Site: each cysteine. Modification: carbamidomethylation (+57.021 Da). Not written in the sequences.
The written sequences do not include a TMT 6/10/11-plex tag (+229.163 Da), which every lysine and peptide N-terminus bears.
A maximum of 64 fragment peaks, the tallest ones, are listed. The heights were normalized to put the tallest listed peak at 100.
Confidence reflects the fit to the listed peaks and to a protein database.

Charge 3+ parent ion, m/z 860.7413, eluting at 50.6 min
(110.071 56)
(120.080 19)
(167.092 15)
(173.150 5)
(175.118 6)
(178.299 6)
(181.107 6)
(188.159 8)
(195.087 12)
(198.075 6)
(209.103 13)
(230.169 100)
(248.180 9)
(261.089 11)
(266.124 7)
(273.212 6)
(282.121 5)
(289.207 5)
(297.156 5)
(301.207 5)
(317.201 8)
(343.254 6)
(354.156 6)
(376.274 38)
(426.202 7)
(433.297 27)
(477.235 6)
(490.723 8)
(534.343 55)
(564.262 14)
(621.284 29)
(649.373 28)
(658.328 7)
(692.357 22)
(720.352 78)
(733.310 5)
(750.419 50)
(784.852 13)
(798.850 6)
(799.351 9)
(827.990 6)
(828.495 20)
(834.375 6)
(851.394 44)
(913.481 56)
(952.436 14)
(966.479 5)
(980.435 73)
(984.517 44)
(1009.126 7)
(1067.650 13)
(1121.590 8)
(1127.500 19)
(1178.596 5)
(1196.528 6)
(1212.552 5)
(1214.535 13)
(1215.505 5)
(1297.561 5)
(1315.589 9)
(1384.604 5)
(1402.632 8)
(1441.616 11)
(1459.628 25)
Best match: SCSGVMEFSTSGHAYTDTGK
Est. probability: 0.99
Error: -0.7 ppm
Intensity explained: 84%
Cleavages seen: 19 of 19
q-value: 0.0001
Measured neutral mass: 2579.202 Da
Marked peaks:
230.169,intact tag
720.352,b5
980.435,b7
110.071,Imm-H
913.481,y6
534.343,y3
750.419,y5
984.517,y7
851.394,b6
376.274,y1
621.284,b4
649.373,y4
433.297,y2
1459.628,b12
692.357,a5
1127.500,b8
120.080,Imm-F
167.092,internal GH-28
564.262,b3
952.436,a7
1214.535,b9
209.103,internal HA
195.087,internal GH
1441.616,b12-18
261.089,internal ME
1315.589,b10
799.351,b13^2 isotope
317.201,b1
266.124,internal GHA
834.375,b14^2
798.850,b13^2
477.235,b2
1196.528,b9-18
181.107,internal HA-28
1384.604,b11-18
282.121,internal SGH
1297.561,b10-18
1178.596,y9
289.207,a1

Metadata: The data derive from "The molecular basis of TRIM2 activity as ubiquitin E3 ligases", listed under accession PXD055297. Species listed for the study: Homo sapiens and Mus musculus. The sample: method: TMT isobaric labelling, high pH reversed-phase fractionation, nanoLC-MS/MS DDA; fraction: fraction 11. Digestion protease: trypsin. The method of fragmentation was HCD.